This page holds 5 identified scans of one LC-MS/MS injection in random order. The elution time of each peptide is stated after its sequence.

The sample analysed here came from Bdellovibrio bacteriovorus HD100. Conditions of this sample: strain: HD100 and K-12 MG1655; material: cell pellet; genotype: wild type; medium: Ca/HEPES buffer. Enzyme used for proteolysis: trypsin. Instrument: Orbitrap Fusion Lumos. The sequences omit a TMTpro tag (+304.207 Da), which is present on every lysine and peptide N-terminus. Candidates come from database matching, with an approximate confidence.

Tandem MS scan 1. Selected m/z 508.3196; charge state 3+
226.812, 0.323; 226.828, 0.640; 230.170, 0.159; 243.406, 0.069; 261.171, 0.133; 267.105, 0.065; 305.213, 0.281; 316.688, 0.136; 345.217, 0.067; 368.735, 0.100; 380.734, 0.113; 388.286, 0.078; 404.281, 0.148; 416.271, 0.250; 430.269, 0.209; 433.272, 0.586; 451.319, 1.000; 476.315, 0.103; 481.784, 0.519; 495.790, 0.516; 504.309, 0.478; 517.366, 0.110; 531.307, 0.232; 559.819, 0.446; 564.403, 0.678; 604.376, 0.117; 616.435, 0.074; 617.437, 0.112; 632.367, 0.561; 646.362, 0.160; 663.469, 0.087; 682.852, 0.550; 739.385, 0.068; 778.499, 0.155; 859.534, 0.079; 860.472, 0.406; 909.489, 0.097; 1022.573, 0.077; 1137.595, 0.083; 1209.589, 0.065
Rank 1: QAQLDVLK (99%)
Annotation: 305.213 [tag ion], 433.272 [b1], 451.319 [y1], 476.315 [a2], 504.309 [b2], 564.403 [y2], 604.376 [a3], 632.367 [b3], 663.469 [y3], 778.499 [y4], 860.472 [b5]
RT: 64.5 min

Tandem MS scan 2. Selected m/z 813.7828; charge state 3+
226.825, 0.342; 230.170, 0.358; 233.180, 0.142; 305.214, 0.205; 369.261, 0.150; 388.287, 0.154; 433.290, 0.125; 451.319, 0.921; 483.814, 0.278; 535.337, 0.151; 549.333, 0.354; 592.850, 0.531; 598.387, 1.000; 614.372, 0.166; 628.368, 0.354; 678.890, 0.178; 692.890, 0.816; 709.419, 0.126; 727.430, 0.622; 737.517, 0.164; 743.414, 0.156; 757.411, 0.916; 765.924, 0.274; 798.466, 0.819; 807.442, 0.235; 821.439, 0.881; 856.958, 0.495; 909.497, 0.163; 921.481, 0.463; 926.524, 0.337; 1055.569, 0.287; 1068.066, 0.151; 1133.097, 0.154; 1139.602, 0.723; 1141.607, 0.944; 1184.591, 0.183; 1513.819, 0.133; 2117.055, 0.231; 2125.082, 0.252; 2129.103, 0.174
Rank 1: KQTMSAEEQAEFK (99%)
Annotation: 305.214 [tag ion], 369.261 [b1++], 433.290 [b2++], 451.319 [y1], 483.814 [b3++], 549.333 [b4++], 592.850 [b5++], 598.387 [y2], 628.368 [b6++], 692.890 [b7++], 709.419 [y3-H2O], 727.430 [y3], 737.517 [b1], 757.411 [b8++], 798.466 [y4], 821.439 [b9++], 856.958 [b10++], 909.497 [y5-NH3], 921.481 [b11++], 926.524 [y5], 1055.569 [y6], 1513.819 [b8]
RT: 54.1 min

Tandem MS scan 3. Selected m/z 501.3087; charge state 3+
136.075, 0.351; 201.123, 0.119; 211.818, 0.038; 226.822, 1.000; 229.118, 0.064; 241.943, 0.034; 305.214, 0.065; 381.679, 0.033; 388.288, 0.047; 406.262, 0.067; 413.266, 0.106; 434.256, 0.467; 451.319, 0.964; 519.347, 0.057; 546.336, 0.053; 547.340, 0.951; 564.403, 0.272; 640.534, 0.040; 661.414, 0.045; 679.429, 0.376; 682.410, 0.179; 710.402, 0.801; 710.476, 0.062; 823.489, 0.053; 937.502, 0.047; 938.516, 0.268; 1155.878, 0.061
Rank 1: ELYIDIK (99%)
Annotation: 136.075 [Imm-Y], 201.123 [int(ID-CO)], 229.118 [int(ID)], 305.214 [tag ion], 406.262 [a1], 434.256 [b1], 451.319 [y1], 519.347 [a2], 547.340 [b2], 564.403 [y2], 661.414 [y3-H2O], 679.429 [y3], 682.410 [a3], 710.402 [b3], 823.489 [b4], 938.516 [b5]
RT: 76.8 min

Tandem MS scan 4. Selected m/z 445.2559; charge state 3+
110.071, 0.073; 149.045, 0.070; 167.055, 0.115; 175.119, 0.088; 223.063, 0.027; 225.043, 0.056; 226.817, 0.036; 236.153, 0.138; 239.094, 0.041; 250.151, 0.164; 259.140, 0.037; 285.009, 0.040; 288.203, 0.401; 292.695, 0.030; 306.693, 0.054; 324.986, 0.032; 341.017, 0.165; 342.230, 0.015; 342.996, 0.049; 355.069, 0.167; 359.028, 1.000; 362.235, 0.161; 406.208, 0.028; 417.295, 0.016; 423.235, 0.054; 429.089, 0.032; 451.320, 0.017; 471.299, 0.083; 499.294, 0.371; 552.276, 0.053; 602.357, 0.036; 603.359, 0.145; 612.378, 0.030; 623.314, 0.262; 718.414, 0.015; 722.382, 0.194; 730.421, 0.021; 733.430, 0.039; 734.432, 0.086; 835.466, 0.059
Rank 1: GHLVAEFTR (99%)
Annotation: 110.071 [Imm-H], 175.119 [y1], 250.151 [b2++], 259.140 [y2-NH3], 306.693 [b3++], 362.235 [b1], 406.208 [y3-NH3], 423.235 [y3], 471.299 [a2], 499.294 [b2], 552.276 [y4], 612.378 [b3], 623.314 [y5], 722.382 [y6], 835.466 [y7]
RT: 52.6 min

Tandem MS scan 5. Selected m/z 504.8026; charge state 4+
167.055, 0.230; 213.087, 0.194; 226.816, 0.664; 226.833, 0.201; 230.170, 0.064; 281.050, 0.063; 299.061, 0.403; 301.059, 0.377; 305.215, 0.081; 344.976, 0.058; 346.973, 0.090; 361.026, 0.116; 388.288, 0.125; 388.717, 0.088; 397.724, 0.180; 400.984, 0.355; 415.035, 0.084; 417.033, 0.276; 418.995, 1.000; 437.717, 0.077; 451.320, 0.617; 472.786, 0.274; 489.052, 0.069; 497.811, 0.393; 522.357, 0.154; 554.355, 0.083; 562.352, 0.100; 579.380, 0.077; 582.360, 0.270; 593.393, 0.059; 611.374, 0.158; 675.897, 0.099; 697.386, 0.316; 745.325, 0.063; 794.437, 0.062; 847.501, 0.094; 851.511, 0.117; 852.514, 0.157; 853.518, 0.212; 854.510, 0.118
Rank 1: QKEINESQK (99%)
Annotation: 305.215 [tag ion], 451.320 [y1], 497.811 [b3++], 554.355 [b4++], 562.352 [y2-NH3], 579.380 [y2], 611.374 [b5++], 675.897 [b6++]
RT: 40.3 min